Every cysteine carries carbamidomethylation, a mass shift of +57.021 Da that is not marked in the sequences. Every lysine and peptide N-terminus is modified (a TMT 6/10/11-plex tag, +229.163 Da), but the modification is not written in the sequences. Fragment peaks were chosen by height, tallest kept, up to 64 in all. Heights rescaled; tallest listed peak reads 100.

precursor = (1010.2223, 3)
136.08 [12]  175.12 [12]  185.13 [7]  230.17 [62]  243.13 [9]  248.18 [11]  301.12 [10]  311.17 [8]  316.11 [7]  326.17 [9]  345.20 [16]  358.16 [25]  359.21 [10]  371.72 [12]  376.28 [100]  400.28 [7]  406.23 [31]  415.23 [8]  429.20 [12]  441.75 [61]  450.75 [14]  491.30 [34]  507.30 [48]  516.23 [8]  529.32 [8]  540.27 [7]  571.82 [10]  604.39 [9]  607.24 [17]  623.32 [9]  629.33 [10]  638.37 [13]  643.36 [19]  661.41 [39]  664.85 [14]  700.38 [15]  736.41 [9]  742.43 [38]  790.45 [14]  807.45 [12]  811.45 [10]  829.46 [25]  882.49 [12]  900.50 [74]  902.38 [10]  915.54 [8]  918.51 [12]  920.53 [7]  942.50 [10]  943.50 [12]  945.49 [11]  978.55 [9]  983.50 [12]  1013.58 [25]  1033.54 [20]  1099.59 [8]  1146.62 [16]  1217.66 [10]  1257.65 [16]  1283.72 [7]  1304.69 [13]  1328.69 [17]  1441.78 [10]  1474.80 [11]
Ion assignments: 376.28 is y1 +K | 491.30 is y2 +D | 604.39 is y3 +L | 661.41 is y4 +G | 790.45 is y5 +E | 918.51 is y6 +Q | 1033.54 is y7 +D | 1146.62 is y8 +L | 1217.66 is y9 +A | 1304.69 is y10 +S | 1474.80 is y12 +GL | 400.28 is b2 +AV | 529.32 is b3 +E | 643.36 is b4 +N | 742.43 is b5 +V | 829.46 is b6 +S | 900.50 is b7 +A | 1013.58 is b8 +I | 1257.65 is b10 +ED | 1328.69 is b11 +A | 1441.78 is b12 +L | 450.75 is y6-18(2+) | 700.38 is y11-18(2+) | 811.45 is b6-18 | 882.49 is b7-18 | 185.13 is int AI | 243.13 is int IE | 316.11 is int EDA | 358.16 is int IED | 429.20 is int AIED | 230.17 is tag ion
ID: AVENVSAIEDALIGLSALDQEGLDK
Confidence in the match: 0.99
Chemical formula: C126[13C]8H224N30[15N]2O46; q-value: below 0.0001; From protein: Enolase (eno, Q31QJ8); Residues: 72-96; Taxon: Synechococcus elongatus; Neutral mass: 3027.645 Da; Order not fixed by the main ion series: A1-V2, E9-D10, G14-L15
Likely co-fragmented peptide: ETYLALGVPGASVAEGVR (2+, m/z 1009.56): 175.12 is y1 | 623.32 is b3 | 736.41 is b4 | 807.45 is b5 | 920.53 is b6 | 942.50 is y10

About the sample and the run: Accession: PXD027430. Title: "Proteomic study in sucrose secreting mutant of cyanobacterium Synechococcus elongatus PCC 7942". The sample was obtained from Synechococcus elongatus PCC 7942 = FACHB-805. Proteomic analysis of a Synechococcus elongatus PCC 7942 strain engineered for inducible sucrose secretion, to see how sucrose export changes the proteome. Samples were TMT-labelled and pooled, so the single run holds several conditions mixed together. Experimental condition: strain: PCC 7942. Protease: trypsin. Which instrument? Q Exactive HF.